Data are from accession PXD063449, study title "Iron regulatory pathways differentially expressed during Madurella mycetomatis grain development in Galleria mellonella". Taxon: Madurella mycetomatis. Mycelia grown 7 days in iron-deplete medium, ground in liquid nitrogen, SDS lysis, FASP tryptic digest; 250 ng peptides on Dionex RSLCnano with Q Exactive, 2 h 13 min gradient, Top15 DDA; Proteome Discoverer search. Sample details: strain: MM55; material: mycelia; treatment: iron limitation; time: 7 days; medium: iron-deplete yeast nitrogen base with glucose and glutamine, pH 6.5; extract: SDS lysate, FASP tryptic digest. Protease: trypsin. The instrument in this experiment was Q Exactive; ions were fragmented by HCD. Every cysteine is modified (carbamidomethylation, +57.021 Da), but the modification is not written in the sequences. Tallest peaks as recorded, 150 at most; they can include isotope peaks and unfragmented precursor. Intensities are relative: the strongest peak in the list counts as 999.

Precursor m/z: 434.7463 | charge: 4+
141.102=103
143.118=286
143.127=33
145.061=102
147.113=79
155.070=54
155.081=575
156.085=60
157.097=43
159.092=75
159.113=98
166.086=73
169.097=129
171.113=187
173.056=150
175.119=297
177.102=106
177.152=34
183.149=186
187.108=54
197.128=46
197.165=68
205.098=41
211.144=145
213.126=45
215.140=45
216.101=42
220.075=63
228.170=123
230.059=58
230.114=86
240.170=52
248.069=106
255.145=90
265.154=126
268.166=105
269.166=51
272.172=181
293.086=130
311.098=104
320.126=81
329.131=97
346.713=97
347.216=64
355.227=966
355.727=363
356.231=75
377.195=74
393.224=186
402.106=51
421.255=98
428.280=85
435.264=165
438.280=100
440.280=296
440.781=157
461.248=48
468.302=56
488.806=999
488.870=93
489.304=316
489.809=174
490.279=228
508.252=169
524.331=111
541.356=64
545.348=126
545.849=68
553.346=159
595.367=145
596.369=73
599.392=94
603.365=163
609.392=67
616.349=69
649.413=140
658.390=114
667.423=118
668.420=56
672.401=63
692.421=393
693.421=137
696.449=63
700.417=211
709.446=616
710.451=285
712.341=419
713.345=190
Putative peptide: GDCSVKLPGIPALRPR (confident)
Modified residues: only the fixed ones | Molecular formula: C75H130N24O21S | Theoretical neutral mass: 1734.9563 Da | Precursor mass error: -0.1 ppm | Bonds covered: 9 of 15 | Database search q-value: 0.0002 | Source protein: 60S ribosomal protein L34-B (MMYC01_203312, A0A175W8M3) | Position in protein: 46-61 | Cleavage: one end was not made by the enzyme | Order not shown by the fragments: G1-D2, C3-V5, G9-I10, P11-A12, L13-R14
Matched peaks: 175.119 -> y1, 272.172 -> y2, 541.356 -> y4, 709.446 -> y6, 355.227 -> y6 2+, 440.280 -> y8 2+, 488.806 -> y9 2+, 545.348 -> y10 2+, 609.392 -> y11 2+, 173.056 -> b2, 255.145 -> y2-NH3, 524.331 -> y4-NH3, 595.367 -> y5-NH3, 692.421 -> y6-NH3, 346.713 -> y6-NH3 2+, 402.106 -> b4-H2O, 145.061 -> a2, 141.102 -> internal PA-CO, 143.118 -> internal GI-CO, 155.081 -> internal PG, 159.113 -> internal SV-CO, 169.097 -> internal PA, 171.113 -> internal GI, 183.149 -> internal LP-CO, 187.108 -> internal SV, 211.144 -> internal LP, 220.075 -> internal CS-CO, 228.170 -> internal VK, 230.059 -> internal CS-H2O, 248.069 -> internal CS, 268.166 -> internal LPG, 438.280 -> internal PALR, 156.085 -> internal PG isotope, 347.216 -> y6-NH3 2+ isotope, 355.727 -> y6 2+ isotope, 356.231 -> y6 2+ 2nd isotope, 440.781 -> y8 2+ isotope, 489.304 -> y9 2+ isotope, 489.809 -> y9 2+ 2nd isotope, 545.849 -> y10 2+ isotope, 596.369 -> y5-NH3 isotope, 693.421 -> y6-NH3 isotope, 710.451 -> y6 isotope